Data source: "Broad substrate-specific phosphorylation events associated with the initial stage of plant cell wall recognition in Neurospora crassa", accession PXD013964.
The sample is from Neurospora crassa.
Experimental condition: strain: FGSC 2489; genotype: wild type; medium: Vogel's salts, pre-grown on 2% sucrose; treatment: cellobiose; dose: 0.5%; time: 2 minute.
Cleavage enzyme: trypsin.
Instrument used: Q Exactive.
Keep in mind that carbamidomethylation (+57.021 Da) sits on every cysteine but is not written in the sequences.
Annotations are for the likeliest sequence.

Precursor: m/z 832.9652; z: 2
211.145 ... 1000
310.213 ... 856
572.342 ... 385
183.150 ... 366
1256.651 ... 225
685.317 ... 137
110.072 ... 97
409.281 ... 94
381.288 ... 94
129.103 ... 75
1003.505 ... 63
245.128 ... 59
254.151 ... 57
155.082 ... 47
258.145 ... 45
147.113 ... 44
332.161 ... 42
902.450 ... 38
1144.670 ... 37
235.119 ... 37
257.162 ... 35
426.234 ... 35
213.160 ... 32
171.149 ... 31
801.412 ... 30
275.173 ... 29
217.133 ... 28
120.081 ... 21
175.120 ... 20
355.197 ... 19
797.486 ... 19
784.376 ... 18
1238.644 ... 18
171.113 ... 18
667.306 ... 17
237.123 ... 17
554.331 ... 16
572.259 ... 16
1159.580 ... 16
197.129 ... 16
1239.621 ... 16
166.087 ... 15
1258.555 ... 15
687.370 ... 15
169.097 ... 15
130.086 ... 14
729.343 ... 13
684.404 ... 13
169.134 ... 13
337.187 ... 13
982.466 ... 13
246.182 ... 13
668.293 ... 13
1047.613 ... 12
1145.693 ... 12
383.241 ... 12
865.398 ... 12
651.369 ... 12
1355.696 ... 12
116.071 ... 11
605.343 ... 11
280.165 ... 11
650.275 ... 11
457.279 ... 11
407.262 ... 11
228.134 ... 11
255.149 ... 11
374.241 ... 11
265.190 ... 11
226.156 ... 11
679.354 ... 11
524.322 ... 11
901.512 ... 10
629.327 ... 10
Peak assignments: 147.113 y1 +K, 275.173 y2 +Q, 374.241 y3 +V, 572.342 y5 +PT, 687.370 y6 +D, 801.412 y7 +N, 902.450 y8 +T, 1003.505 y9 +T, 1256.651 y12 +PGV, 211.145 b2 +PL, 310.213 b3 +V, 409.281 b4 +V, 129.103 y1-H2O, 130.086 y1-NH3, 257.162 y2-H2O, 258.145 y2-NH3, 457.279 y4-H2O, 554.331 y5-H2O, 784.376 y7-NH3, 1238.644 y12-H2O, 1239.621 y12-NH3, 183.150 a2, 381.288 a4, 155.082 int(PG), 169.134 int(VP-CO), 197.129 int(VP), 213.160 int(LV), 228.134 int(VQ), 254.151 int(VPG), 355.197 int(PGVT), 426.234 int(PTVQ)
What it could be:
* PLVVPGVTTNDPTVQK, probability 99%
Modified residues: none; Chemical formula: C74H125N19O24; Theoretical neutral mass: 1663.9145 Da; Precursor mass error: +0.8 ppm; Intensity explained: 80%; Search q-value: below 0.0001; Source protein: Uncharacterized protein (NCU08677, Q7S8V8); Residues: 2-17; Order taken from the database: P1-L2, P5-V7, P12-T13